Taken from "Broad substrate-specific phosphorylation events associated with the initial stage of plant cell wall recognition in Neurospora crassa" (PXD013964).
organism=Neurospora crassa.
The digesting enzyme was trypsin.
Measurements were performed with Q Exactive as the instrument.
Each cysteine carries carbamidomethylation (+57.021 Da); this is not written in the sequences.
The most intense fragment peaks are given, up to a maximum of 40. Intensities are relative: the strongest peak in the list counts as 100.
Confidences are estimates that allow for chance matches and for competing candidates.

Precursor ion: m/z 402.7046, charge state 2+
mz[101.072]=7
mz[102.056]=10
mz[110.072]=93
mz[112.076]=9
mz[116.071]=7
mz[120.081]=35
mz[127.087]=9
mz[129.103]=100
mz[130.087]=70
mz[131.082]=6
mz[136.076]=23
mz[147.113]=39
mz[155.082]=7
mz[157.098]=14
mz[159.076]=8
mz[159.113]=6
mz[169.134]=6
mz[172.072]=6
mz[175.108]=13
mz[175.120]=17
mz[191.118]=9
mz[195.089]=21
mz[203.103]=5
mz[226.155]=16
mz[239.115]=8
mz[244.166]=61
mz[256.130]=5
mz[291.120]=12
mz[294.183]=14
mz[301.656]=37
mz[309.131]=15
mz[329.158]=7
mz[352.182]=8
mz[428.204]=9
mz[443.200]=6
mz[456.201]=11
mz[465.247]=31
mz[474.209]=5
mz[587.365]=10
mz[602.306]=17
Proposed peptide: TTHGNFK
ID confidence: near certain, 98%
Next best: n/a
Modifications: none | Formula: C35H53N11O11 | Precursor mass error: +2.5 ppm | Cleavages seen: 5 of 6 | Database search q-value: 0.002 | Species: Neurospora crassa | Termini: one end was not made by the enzyme | Order not fixed by the main ion series: G4-N5
Assignments: y1+ at 147.11 | y2+ at 294.18 | y4+ at 465.25 | y5+ at 602.31 | y5++ at 301.66 | y6++ at 352.18 | b2+ at 203.10 | y1-H2O+ at 129.10 | y1-NH3+ at 130.09 | a2+ at 175.11 | internal GN at 172.07 | internal HG at 195.09 | internal TH at 239.12 | internal HGN at 309.13 | internal HGNF at 456.20 | imm H at 110.07 | imm F at 120.08